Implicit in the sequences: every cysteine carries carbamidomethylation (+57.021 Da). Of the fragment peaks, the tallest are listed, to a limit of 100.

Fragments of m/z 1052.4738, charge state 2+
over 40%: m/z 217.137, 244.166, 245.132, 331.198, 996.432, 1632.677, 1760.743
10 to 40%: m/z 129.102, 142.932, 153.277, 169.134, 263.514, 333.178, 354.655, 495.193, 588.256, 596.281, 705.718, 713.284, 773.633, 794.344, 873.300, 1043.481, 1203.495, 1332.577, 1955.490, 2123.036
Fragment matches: nothing assigned
Suggested sequence: not identified

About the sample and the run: Proteolysis was carried out with trypsin. Analysis was carried out on Q Exactive.